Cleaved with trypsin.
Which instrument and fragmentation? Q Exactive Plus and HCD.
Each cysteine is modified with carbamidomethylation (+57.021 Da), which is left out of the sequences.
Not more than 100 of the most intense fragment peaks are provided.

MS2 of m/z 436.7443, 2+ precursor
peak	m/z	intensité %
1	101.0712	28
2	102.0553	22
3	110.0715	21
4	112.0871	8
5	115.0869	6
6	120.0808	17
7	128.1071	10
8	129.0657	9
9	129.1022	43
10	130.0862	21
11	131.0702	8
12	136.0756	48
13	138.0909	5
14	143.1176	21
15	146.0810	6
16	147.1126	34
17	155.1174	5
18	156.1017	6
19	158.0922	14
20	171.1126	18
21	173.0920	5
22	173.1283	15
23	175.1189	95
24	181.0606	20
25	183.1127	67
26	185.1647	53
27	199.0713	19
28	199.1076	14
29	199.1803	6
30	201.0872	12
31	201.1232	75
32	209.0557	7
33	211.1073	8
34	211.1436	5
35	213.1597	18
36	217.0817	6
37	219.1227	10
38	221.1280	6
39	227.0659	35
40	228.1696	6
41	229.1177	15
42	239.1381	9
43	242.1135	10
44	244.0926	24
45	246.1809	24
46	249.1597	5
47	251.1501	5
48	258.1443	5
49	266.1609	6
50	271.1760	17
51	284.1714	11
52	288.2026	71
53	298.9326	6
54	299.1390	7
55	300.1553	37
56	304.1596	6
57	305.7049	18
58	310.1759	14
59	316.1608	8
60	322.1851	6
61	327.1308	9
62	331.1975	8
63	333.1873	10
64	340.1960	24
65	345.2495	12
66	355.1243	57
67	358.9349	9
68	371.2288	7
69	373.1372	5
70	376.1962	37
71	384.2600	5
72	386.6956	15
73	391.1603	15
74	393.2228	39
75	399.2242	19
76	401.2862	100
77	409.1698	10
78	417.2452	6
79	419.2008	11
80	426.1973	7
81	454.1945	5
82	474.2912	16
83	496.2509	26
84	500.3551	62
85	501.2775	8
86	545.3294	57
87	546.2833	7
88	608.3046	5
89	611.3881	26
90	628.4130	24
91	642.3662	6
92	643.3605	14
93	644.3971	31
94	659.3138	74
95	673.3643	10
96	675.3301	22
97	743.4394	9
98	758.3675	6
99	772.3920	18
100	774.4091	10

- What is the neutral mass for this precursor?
  The expression (m/z − 1.00728) × 2 evaluates to 871.474 Da.

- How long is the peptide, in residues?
  Length: 7 residues.

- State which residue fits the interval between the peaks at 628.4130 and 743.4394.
  Delta = 115.0264; match: aspartate (D) (residue mass 115.0269).

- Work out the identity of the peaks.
  175.1189 (y1 +R); 288.2026 (y2 +L); 401.2862 (y3 +I); 500.3551 (y4 +V); 628.4130 (y5 +Q); 743.4394 (y6 +D); 373.1372 (b3 +EDQ); 158.0922 (y1-NH3); 271.1760 (y2-NH3); 384.2600 (y3-NH3); 611.3881 (y5-NH3); 227.0659 (b2-H2O); 355.1243 (b3-H2O); 454.1945 (b4-H2O); 102.0553 (a1); 217.0817 (a2); 101.0712 (immonium Q); 112.0871 (immonium R-NH3)

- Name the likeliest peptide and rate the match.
  1. EDQVILR (high, 99%)
Likely interfering peptide: EVVAEVVK/2 at m/z 436.76, with 147.1126 (y1); 229.1177 (b2); 246.1809 (y2); 345.2495 (y3); 399.2242 (b4); 474.2912 (y4); 545.3294 (y5); 644.3971 (y6)